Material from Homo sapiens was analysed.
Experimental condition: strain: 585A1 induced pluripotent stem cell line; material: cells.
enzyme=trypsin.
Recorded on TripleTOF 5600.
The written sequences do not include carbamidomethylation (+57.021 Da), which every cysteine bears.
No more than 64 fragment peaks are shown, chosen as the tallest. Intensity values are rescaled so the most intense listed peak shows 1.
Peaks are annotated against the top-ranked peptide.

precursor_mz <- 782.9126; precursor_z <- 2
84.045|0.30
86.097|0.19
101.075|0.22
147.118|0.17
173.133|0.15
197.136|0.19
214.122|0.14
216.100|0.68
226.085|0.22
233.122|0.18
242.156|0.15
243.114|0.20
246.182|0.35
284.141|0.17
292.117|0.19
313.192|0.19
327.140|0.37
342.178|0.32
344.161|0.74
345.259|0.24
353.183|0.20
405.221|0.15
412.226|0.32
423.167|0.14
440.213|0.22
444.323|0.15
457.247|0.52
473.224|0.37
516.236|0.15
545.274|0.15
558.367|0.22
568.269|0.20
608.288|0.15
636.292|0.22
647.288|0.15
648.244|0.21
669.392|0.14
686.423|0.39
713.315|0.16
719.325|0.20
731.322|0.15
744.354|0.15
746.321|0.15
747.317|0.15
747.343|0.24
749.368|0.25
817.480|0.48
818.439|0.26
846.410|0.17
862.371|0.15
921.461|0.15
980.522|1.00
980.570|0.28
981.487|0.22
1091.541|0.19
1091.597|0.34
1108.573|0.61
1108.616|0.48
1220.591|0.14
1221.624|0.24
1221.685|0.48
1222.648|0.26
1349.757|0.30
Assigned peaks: [(246.182, "y2"), (345.259, "y3"), (444.323, "y4"), (558.367, "y5"), (686.423, "y6"), (817.480, "y7"), (980.522, "y8"), (1108.573, "y9"), (1221.685, "y10"), (1349.757, "y11"), (216.100, "b2"), (344.161, "b3"), (457.247, "b4"), (1220.591, "b10"), (669.392, "y6-NH3"), (1091.541, "y9-NH3"), (440.213, "b4-NH3"), (568.269, "b5-NH3"), (731.322, "b6-NH3"), (862.371, "b7-NH3"), (313.192, "int(NVV)"), (342.178, "int(QNV)"), (473.224, "int(MQNV)"), (84.045, "imm. Q-NH3"), (86.097, "imm. L/I")]
Peptide matches:
1. TNQLQYMQNVVVK: 99%
Modified residues: none | Chemical formula: C68H113N19O21S | Calculated mass: 1563.8079 Da | Precursor error: +1.7 ppm | Explained intensity: 53% | Backbone bonds with an ion: 10 of 12 | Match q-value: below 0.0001 | Taxon: Homo sapiens